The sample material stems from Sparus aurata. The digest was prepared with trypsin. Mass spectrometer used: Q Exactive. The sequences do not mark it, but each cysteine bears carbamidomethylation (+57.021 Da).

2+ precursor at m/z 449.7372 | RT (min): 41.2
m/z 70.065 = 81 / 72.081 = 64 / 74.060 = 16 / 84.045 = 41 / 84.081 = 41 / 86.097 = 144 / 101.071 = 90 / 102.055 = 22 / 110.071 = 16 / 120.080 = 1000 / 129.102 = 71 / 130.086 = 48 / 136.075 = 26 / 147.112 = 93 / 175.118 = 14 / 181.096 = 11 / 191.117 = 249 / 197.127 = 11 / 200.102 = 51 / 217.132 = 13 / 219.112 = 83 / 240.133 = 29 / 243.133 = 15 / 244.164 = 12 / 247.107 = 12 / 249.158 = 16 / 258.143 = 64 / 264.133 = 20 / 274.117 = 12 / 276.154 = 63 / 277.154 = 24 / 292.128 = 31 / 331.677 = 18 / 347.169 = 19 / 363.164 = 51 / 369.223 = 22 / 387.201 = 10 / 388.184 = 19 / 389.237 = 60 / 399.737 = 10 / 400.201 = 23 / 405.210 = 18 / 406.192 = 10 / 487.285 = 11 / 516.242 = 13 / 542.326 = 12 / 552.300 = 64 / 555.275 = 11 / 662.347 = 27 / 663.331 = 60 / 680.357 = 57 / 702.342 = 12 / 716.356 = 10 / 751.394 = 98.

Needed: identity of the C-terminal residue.
Lysine, written K.

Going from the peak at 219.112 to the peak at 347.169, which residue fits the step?
The residue mass of glutamine (Q) is 128.059, which matches the gap of 128.057.

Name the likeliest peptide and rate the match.
FAQYLEK
ID confidence: 99%
Lower-ranked matches: none in contention

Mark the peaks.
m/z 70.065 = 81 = ? / 72.081 = 64 = ? / 74.060 = 16 = ? / 84.045 = 41 = E-H2O immonium / 84.081 = 41 = K-NH3 immonium / 86.097 = 144 = L/I immonium / 101.071 = 90 = Q immonium / 102.055 = 22 = E immonium / 110.071 = 16 = ? / 120.080 = 1000 = F immonium / 129.102 = 71 = y1-H2O / 130.086 = 48 = y1-NH3 / 136.075 = 26 = Y immonium / 147.112 = 93 = y1 / 175.118 = 14 = ? / 181.096 = 11 = ? / 191.117 = 249 = a2 / 197.127 = 11 = ? / 200.102 = 51 = int. AQ / 217.132 = 13 = ? / 219.112 = 83 = b2 / 240.133 = 29 = ? / 243.133 = 15 = int. LE / 244.164 = 12 = ? / 247.107 = 12 = ? / 249.158 = 16 = int. YL-CO / 258.143 = 64 = y2-H2O / 264.133 = 20 = int. QY-CO / 274.117 = 12 = ? / 276.154 = 63 = y2 / 277.154 = 24 = int. YL / 292.128 = 31 = int. QY / 331.677 = 18 = y5-H2O(2+) / 347.169 = 19 = b3 / 363.164 = 51 = int. AQY / 369.223 = 22 = ? / 387.201 = 10 = ? / 388.184 = 19 = int. YLE-H2O / 389.237 = 60 = y3 / 399.737 = 10 = ? / 400.201 = 23 = ? / 405.210 = 18 = int. QYL / 406.192 = 10 = int. YLE / 487.285 = 11 = ? / 516.242 = 13 = ? / 542.326 = 12 = ? / 552.300 = 64 = y4 / 555.275 = 11 = ? / 662.347 = 27 = y5-H2O / 663.331 = 60 = y5-NH3 / 680.357 = 57 = y5 / 702.342 = 12 = ? / 716.356 = 10 = ? / 751.394 = 98 = y6.